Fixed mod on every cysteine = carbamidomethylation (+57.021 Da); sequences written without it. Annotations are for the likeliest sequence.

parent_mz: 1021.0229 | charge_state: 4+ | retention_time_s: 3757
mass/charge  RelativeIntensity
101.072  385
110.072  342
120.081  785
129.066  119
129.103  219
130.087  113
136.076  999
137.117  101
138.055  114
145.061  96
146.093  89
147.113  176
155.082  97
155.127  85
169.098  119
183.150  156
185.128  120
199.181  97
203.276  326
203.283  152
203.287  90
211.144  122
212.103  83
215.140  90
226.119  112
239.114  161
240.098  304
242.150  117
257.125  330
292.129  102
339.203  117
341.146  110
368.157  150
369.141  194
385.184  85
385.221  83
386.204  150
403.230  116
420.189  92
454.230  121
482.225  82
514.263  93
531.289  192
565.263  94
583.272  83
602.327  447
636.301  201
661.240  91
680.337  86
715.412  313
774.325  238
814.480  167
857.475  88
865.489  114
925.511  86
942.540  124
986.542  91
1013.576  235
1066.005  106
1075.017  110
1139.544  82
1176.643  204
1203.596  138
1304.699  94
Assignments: 136.076 = imm Y | 120.081 = imm F | 602.327 = y5 | 101.072 = a1 | 110.072 = imm H | 257.125 = b2 | 715.412 = y6 | 240.098 = b2-NH3 | 1013.576 = y9 | 129.103 = y1-H2O | 1176.643 = y10 | 369.141 = b3-NH3 | 531.289 = y4 | 147.113 = y1 | 814.480 = y7 | 239.114 = b2-H2O | 368.157 = b3-H2O | 386.204 = y3-NH3 | 942.540 = y8 | 185.128 = int(AL) | 242.150 = int(LQ) | 403.230 = y3 | 130.087 = y1-NH3 | 1066.005 = b17-NH3²⁺ | 292.129 = int(YQ) | 1304.699 = y11 | 514.263 = y4-NH3 | 420.189 = int(QYQ) | 215.140 = int(LT) | 925.511 = y8-NH3 | 385.184 = int(QQQ) | 583.272 = b5-NH3 | 385.221 = y3-H2O | 482.225 = b4-NH3 | 1139.544 = b18-NH3²⁺
Peptide candidates:
#1 QQELTALYQM(ox)QHLQYQQFLIQQQYAQVLAQQQK | highly likely, 90%
Modifications: oxidation on M10
Elemental formula: C182H282N50O55S
Precursor mass error: +2.4 ppm
Share of listed intensity explained: 68%
Bond coverage: 11 of 32
From protein: GRB10-interacting GYF protein 2 (GIGYF2, Q6Y7W6)
Position in protein: 613-645
Taxon: Homo sapiens
Observed mass: 4080.062 Da
Residues the ladder does not order: E3-Q22

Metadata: The sample was taken from Homo sapiens. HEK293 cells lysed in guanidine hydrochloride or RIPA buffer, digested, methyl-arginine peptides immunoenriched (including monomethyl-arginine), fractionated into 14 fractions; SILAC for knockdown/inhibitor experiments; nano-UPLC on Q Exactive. Recorded for this sample: strain: HEK293; material: cells; method: SILAC labelling; fraction: 11. The proteins were cleaved with trypsin. The peptide ions were fragmented by HCD.